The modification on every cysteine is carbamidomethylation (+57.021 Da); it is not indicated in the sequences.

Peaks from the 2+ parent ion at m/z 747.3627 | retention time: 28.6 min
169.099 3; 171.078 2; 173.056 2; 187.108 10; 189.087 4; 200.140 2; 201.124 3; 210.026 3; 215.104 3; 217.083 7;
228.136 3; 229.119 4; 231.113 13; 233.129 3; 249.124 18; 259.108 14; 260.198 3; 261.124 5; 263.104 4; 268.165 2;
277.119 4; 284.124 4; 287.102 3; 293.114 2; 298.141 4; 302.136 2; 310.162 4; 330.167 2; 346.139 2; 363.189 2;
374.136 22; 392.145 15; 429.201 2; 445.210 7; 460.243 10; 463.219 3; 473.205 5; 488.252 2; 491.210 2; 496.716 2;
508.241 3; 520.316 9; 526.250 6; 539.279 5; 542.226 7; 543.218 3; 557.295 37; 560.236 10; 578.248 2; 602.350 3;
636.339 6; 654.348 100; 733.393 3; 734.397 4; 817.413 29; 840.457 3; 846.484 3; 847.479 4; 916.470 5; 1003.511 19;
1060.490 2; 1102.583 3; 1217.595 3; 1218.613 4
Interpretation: EFDVSVYPPPSEK (0.99)
Calculated mass: 1492.7086 Da | Mass error: +1.5 ppm | Cleavages seen: 9 of 12 | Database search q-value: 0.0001
Fragment ions: int(VS-H2O) (169.099) | int(VS) (187.108) | int(SE-CO) (189.087) | int(DV) (215.104) | int(SE) (217.083) | int(YP-CO) (233.129) | a2 (249.124) | b2-H2O (259.108) | int(YP) (261.124) | int(FD) (263.104) | b2 (277.119) | int(DVS-H2O) (284.124) | int(DVS) (302.136) | y3 (363.189) | b3-H2O (374.136) | b3 (392.145) | y4 (460.243) | a4 (463.219) | b4-H2O (473.205) | b4 (491.210) | int(PPPSE) (508.241) | y5-H2O (539.279) | y5 (557.295) | b5-H2O (560.236) | b5 (578.248) | y6-H2O (636.339) | y6 (654.348) | y7 (817.413) | y8 (916.470) | y9 (1003.511) | y10 (1102.583) | y11 (1217.595)

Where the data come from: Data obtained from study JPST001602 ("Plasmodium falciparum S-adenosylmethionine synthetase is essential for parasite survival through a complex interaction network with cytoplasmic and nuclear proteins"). The sample: organism: Plasmodium falciparum; strain: NF54; extract: streptavidin pull-down of biotinylated proteins; method: nanoLC-MS/MS Orbitrap Exploris 480 DDA positive mode. The proteins had been digested by trypsin. The spectra were recorded with HCD fragmentation.